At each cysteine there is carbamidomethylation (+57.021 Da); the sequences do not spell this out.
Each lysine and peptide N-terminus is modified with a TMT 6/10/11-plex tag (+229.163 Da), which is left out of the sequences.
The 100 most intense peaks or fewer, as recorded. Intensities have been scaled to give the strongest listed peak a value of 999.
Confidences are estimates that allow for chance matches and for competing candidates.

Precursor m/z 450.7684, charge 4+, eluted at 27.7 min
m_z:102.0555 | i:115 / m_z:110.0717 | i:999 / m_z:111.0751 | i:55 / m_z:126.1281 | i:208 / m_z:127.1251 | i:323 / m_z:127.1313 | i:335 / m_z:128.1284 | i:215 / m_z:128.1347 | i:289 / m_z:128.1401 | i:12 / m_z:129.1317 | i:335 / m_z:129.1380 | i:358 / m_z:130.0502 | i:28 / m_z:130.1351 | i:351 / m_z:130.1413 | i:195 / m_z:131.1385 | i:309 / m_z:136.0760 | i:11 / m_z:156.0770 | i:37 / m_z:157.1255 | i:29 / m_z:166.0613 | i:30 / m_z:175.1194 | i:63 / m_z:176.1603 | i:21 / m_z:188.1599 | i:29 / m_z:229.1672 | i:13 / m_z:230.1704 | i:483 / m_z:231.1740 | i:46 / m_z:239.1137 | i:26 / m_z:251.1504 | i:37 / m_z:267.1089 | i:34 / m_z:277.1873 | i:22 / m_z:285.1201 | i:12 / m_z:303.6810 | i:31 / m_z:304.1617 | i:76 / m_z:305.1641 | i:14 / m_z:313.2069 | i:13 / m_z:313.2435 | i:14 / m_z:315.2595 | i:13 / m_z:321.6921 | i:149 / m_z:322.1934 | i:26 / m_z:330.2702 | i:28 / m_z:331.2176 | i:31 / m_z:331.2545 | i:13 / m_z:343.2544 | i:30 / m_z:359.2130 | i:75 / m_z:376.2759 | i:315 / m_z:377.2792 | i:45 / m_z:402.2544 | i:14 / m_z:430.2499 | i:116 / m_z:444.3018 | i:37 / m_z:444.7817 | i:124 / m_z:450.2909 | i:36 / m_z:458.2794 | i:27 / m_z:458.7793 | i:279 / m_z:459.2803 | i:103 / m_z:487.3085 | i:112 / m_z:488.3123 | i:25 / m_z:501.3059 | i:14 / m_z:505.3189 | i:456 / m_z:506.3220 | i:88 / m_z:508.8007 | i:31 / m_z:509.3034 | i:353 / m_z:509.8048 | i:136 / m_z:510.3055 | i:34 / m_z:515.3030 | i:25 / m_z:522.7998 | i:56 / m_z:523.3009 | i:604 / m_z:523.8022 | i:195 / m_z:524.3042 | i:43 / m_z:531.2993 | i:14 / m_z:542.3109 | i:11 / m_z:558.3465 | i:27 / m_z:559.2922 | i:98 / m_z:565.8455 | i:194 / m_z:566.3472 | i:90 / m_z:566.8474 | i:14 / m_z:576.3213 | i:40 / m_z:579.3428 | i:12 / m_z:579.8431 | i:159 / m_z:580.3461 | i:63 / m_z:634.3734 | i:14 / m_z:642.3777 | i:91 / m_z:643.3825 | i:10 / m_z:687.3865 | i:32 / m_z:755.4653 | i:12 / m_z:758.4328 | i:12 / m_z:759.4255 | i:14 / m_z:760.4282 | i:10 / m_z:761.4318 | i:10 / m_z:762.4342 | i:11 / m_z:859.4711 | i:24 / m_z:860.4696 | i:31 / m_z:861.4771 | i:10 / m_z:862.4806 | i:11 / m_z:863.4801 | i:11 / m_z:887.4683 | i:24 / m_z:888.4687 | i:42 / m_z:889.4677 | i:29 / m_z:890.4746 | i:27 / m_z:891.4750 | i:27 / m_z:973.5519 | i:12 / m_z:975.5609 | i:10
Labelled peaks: 376.28 [y1 +K]; 505.32 [y2 +E]; 642.38 [y3 +H]; 321.69 [y3++]; 755.47 [y4 +L]; 359.21 [b1 +E]; 430.25 [b2 +A]; 559.29 [b3 +E]; 458.78 [b4++ +K]; 523.30 [b5++ +E]; 579.84 [b6++ +L]; 487.31 [y2-H2O]; 331.22 [a1]; 402.25 [a2]; 531.30 [a3]; 239.11 [int(HE-CO)]; 251.15 [int(LH)]; 267.11 [int(HE)]; 558.35 [int(AEK)]; 687.39 [int(AEKE)]; 102.06 [E immonium]; 110.07 [H immonium]; 230.17 [whole tag]; 126.13 [tag reporter]; 127.13 [tag reporter]; 127.13 [tag reporter]; 128.13 [tag reporter]; 128.13 [tag reporter]; 128.14 [tag reporter]; 129.13 [tag reporter]; 129.14 [tag reporter]; 130.14 [tag reporter]; 130.14 [tag reporter]; 131.14 [tag reporter]; 111.08 [H immonium 13C]; 231.17 [whole tag 13C]; 322.19 [y3++ 13C]; 377.28 [y1 13C]; 459.28 [b4++ 13C]; 488.31 [y2-H2O 13C]; 506.32 [y2 13C]; 523.80 [b5++ 13C]; 524.30 [b5++ 13C2]; 580.35 [b6++ 13C]; 643.38 [y3 13C]
Candidate: EAEKELHEK - near certain, 99%
Elemental formula: C71[13C]12H137N16[15N]3O24; Calculated mass: 1799.0397 Da; Precursor mass error: +2.6 ppm; Matched intensity: 79%; Bond coverage: 8 of 8; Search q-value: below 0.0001; Measured neutral mass: 1799.044 Da; Order not shown by the fragments: none

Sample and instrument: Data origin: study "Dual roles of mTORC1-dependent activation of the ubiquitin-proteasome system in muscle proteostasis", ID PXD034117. The sample was taken from Mus musculus. The sample: material: skeletal muscle. The peptides result from digestion with trypsin. Measured on Q Exactive HF.